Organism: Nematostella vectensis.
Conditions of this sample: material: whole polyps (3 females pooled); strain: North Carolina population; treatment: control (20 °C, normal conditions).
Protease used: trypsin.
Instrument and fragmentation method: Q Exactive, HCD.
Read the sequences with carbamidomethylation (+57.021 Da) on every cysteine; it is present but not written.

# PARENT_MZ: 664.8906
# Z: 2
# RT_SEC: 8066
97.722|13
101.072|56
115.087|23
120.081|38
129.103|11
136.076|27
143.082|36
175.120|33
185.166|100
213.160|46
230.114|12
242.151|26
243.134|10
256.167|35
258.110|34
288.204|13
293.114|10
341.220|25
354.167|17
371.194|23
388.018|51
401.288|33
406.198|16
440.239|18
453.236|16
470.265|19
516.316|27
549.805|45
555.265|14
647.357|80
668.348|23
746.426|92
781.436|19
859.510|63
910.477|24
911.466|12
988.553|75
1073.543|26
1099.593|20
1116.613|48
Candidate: VLQELVMDILR (99%)
Modifications: none; Chemical formula: C59H105N15O17S; Theoretical neutral mass: 1327.7534 Da; Bond coverage: 9 of 10; Taxon: Nematostella vectensis
Matched peaks: imm. Q at 101.072; y1 at 175.120; a2 at 185.166; b2 at 213.160; QE-CO internal at 230.114; LQ internal at 242.151; EL internal at 243.134; QE internal at 258.110; y2 at 288.204; b3 at 341.220; LQE internal at 371.194; y3 at 401.288; b4-NH3 at 453.236; b4 at 470.265; y4 at 516.316; y9-H2O(2+) at 549.805; y5 at 647.357; y6 at 746.426; y7 at 859.510; b8-H2O at 910.477; b8-NH3 at 911.466; y8 at 988.553; y9-NH3 at 1099.593; y9 at 1116.613